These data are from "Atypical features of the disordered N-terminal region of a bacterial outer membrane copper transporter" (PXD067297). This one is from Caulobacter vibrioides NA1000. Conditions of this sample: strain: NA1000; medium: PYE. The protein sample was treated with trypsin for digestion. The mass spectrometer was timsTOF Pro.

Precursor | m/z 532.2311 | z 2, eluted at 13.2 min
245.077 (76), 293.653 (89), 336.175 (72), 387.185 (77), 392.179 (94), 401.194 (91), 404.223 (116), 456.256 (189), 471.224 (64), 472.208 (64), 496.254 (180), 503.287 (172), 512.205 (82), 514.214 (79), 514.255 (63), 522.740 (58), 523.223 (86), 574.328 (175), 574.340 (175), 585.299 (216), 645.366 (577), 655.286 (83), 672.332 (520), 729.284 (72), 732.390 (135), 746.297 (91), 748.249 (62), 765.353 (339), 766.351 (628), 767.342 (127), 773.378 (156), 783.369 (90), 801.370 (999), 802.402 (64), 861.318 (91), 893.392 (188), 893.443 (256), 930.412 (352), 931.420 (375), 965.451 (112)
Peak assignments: b4+ 456.256, b5+ 585.299, b6+ 672.332, b7+ 801.370, b7++ 401.194, b8+ 930.412, y2-H2O+ 245.077, y7-H2O+ 861.318, b7-H2O+ 783.369, b7-H2O++ 392.179, a7+ 773.378, precursor-H2O++ 523.223, b8+ isotope 931.420
Best match: ALRDESEED
Match probability: 98%
PTMs: none | Precursor error: +1.0 ppm | Matched intensity: 44% | Bond coverage: 5 of 8 | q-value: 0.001 | Protein match: Succinate--CoA ligase [ADP-forming] subunit beta (sucC, B8GYZ1) | Location: 241-249 | Organism: Caulobacter vibrioides